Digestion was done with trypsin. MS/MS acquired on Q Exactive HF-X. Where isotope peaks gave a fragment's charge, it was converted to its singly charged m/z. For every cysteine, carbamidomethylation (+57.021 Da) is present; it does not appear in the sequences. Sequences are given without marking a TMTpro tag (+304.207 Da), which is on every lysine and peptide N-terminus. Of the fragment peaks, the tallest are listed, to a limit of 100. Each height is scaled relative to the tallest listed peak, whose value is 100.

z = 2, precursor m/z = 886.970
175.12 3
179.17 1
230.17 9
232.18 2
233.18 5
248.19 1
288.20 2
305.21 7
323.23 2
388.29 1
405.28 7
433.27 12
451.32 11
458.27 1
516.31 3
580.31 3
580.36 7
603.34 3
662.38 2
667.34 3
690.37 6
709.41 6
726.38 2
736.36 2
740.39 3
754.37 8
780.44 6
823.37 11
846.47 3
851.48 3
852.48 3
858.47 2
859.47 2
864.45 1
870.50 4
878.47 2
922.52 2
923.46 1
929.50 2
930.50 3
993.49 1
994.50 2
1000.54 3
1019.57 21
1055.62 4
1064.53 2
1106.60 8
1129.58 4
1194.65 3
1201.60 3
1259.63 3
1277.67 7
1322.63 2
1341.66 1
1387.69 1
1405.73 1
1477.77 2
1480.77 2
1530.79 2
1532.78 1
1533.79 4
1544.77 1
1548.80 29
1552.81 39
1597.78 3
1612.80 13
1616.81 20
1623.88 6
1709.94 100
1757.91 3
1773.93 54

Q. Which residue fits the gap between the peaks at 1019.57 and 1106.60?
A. Delta = 87.03; match: serine (S) (residue mass 87.03).

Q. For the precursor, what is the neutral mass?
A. That works out to 1771.925 Da: (m/z − 1.00728) × 2.

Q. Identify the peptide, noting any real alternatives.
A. QM[Oxidation]SSPAAAEEK (prob. 99%)

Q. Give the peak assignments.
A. 305.21 -> tag ion | 405.28 -> a1 | 433.27 -> b1 | 451.32 -> y1 | 516.31 -> b2-CH4SO | 580.31 -> b2 | 580.36 -> y2 | 603.34 -> b3-CH4SO | 667.34 -> b3 | 690.37 -> b4-CH4SO | 709.41 -> y3 | 726.38 -> a4 | 736.36 -> b4-H2O | 754.37 -> b4 | 780.44 -> y4 | 851.48 -> y5 | 852.48 -> y5 13C | 858.47 -> b6-CH4SO | 859.47 -> b6-CH4SO 13C | 878.47 -> precursor-NH3 2+ | 922.52 -> y6 | 929.50 -> b7-CH4SO | 993.49 -> b7 | 1000.54 -> b8-CH4SO | 1019.57 -> y7 | 1064.53 -> b8 | 1106.60 -> y8 | 1129.58 -> b9-CH4SO | 1322.63 -> b10

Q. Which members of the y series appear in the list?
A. y1, y2, y3, y4, y5, y6, y7 and y8.

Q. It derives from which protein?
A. Unconventional myosin-XVIIIb (MYO18B, A0A9F3QTZ1), residues 1823 to 1833.

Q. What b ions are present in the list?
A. b1, b2, b3, b4, b7, b8 and b10.